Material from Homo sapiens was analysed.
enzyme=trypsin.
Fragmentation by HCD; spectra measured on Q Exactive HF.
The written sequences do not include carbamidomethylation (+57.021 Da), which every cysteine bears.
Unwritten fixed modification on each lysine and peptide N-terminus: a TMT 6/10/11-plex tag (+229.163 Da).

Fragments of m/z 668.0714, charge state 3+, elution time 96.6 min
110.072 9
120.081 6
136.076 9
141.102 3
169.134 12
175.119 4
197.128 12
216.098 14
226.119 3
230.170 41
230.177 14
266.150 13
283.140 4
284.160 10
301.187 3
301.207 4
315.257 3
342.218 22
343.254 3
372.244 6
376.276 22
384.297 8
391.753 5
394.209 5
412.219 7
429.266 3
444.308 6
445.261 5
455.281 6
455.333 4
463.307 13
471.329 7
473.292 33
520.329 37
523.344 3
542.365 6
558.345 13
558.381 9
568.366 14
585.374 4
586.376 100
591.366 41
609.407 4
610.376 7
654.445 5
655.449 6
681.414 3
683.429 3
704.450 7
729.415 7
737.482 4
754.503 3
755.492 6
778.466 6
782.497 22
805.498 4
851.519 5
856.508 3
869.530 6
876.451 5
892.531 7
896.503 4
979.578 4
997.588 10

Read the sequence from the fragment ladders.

A neutral mass of 2001.192 Da follows from the precursor at m/z 668.0714 with charge 3+.

The y ladder begins at 19.018 (water plus a proton) and is read from the C-terminus:
y1 376.276: +357.258 = K(+229.16)
y2 463.307: +87.031 = S
y3 520.329: +57.022 = G
y4 591.366: +71.037 = A
y5 704.450: +113.084 = L/I
y6 805.498: +101.048 = T
y7 892.531: +87.033 = S
Between the last y ion and the whole peptide (MH+): 1109.67 = an unread stretch

b series | from N-terminus | start H+ (1.007):
b1 301.207: +300.200 = A with the terminal +229.16
b2 372.244: +71.037 = A
b3 473.292: +101.048 = T
b4 586.376: +113.084 = L/I
b5 683.429: +97.053 = P
b6 782.497: +99.068 = V
b7 869.530: +87.033 = S
b8 997.588: +128.058 = Q

Across the two ladders, b 997.588 to the complement of y 892.531: 113.09 = L/I

The matched peptide reads AATIPVSQISTIAGSK and has a calculated mass of 2001.188 Da. Note that the steps do not separate L from I.

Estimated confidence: confident
What each peak is: 169.13 -> int(PV-28); 197.13 -> int(PV); 216.10 -> int(SQ); 230.17 -> whole tag; 266.15 -> int(PVS-18); 284.16 -> int(PVS); 301.21 -> b1; 372.24 -> b2; 376.28 -> y1; 412.22 -> int(PVSQ); 455.28 -> b3-18; 463.31 -> y2; 473.29 -> b3; 520.33 -> y3; 558.38 -> a4; 568.37 -> b4-18; 586.38 -> b4; 591.37 -> y4; 683.43 -> b5; 704.45 -> y5; 754.50 -> a6; 782.50 -> b6; 805.50 -> y6; 851.52 -> b7-18; 869.53 -> b7; 892.53 -> y7; 979.58 -> b8-18; 997.59 -> b8
Probable co-eluting peptide: QSLPATSIPTPASFK, charge 3, m/z 668.39; its peaks: 445.26 -> b2; 523.34 -> y2; 558.35 -> b3; 610.38 -> y3; 681.41 -> y4; 778.47 -> y5